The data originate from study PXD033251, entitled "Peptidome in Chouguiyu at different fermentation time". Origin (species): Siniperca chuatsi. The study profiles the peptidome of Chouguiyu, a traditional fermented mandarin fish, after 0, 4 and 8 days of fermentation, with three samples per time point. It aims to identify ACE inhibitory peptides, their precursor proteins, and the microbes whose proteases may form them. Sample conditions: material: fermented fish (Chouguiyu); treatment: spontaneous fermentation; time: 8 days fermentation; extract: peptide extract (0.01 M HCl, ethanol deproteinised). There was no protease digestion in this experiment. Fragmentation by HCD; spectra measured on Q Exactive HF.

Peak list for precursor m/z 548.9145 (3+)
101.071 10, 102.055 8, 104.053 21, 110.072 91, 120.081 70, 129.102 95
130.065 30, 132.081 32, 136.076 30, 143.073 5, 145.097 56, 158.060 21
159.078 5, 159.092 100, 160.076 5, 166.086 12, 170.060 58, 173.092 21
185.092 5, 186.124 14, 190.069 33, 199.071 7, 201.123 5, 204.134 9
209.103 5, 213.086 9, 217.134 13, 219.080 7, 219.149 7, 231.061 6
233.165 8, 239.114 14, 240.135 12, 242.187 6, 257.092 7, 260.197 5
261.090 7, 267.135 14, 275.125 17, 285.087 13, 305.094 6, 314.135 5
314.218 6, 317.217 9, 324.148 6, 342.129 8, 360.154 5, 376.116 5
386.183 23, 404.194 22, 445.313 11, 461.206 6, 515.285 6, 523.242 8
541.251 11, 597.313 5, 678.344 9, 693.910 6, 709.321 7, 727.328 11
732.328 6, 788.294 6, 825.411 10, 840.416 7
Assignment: WDDMEKIWHHTF
Probability: 0.99
PTMs: none | Molecular formula: C77H101N19O20S | Share of listed intensity explained: 38% | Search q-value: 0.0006 | Neutral mass: 1643.722 Da | Order not fixed by the main ion series: W1-K6
Ions assigned:
102.055 → Imm-E
104.053 → Imm-M
110.072 → Imm-H
120.081 → Imm-F
159.092 → Imm-W
166.086 → y1
267.135 → y2
376.116 → internal DME
386.183 → y3-H2O
404.194 → y3
461.206 → internal WHH
523.242 → y4-H2O
541.251 → y4
709.321 → y5-H2O
727.328 → y5
788.294 → b6-NH3
840.416 → y6